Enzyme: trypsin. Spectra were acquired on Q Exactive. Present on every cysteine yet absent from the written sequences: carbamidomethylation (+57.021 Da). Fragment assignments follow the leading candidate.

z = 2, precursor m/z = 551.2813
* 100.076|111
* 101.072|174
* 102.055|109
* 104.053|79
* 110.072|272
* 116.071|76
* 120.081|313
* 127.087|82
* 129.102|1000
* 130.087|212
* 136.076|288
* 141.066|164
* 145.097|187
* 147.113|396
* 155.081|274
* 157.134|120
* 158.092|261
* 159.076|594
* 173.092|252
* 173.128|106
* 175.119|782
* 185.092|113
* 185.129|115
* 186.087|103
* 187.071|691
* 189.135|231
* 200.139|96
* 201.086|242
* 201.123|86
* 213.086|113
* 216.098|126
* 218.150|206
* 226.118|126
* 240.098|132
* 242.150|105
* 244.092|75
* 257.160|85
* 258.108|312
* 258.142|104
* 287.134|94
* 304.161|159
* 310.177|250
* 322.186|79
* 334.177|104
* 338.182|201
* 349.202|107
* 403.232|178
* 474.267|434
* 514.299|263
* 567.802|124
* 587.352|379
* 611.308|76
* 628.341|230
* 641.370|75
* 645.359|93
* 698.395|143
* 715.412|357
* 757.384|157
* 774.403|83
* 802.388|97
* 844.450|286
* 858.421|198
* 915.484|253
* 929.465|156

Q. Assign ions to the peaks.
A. 175.12 (y1 +R) | 304.16 (y2 +E) | 403.23 (y3 +V) | 474.27 (y4 +A) | 587.35 (y5 +L) | 715.41 (y6 +Q) | 844.45 (y7 +E) | 915.48 (y8 +A) | 187.07 (b2 +DA) | 258.11 (b3 +A) | 158.09 (y1-NH3) | 287.13 (y2-NH3) | 349.20 (y6-H2O^2) | 240.10 (b3-H2O) | 159.08 (a2) | 101.07 (imm Q) | 102.06 (imm E)

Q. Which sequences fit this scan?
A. DAAEQLAVER (very high)